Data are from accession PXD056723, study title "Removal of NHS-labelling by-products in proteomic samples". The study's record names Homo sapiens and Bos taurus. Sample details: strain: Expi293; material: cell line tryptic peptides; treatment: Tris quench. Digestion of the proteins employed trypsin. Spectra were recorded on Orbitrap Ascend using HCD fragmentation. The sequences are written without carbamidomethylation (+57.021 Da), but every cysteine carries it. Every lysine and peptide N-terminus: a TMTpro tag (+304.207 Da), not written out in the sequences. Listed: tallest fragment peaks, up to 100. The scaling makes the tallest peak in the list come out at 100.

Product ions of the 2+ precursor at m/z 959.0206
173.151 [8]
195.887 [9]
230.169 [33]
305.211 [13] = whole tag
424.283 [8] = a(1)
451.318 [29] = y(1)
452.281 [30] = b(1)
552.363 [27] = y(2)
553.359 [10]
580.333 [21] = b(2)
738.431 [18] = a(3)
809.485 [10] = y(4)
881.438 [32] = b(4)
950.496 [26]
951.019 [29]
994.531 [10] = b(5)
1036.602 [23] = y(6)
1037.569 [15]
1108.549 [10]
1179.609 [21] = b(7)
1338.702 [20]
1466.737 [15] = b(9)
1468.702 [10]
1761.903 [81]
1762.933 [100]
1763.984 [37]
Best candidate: FQWDLNAWTK
Chance of being right: 0.99
Elemental formula: C79[13C]14H135N17[15N]4O22 | Precursor error: -9.1 ppm | Backbone bonds with an ion: 8 of 9 | Neutral mass: 1916.027 Da | Residues the ladder does not order: W3-D4